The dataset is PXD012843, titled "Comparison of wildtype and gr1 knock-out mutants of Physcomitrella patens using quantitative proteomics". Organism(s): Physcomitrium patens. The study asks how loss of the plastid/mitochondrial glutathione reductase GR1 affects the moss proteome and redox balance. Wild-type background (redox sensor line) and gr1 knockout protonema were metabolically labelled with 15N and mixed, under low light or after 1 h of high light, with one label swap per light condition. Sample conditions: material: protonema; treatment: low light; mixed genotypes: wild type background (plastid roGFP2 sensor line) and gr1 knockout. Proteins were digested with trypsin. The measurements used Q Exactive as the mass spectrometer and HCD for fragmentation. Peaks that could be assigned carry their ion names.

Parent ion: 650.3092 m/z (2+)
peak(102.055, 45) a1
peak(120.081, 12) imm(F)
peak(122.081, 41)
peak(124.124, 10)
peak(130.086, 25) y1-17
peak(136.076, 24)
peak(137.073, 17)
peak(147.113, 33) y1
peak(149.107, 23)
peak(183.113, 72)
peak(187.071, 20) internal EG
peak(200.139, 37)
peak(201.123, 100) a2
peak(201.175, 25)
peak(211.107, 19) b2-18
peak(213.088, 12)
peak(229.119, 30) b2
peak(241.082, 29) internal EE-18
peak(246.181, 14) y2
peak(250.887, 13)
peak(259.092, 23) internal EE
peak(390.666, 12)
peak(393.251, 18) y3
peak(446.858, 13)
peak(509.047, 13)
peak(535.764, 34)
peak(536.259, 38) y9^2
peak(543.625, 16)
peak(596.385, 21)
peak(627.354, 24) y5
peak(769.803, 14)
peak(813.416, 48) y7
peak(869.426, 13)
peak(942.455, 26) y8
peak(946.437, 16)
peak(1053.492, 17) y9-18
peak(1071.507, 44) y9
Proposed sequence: EVEEGESFFVK
Estimated probability: 0.99
Modifications: none; Precursor mass error: +0.6 ppm; Explained intensity: 57%; Backbone bonds with an ion: 7 of 10; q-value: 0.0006; Protein: VDE lipocalin domain-containing protein (LOC112279974, A0A2K1KUF6); Precursor neutral mass: 1298.604 Da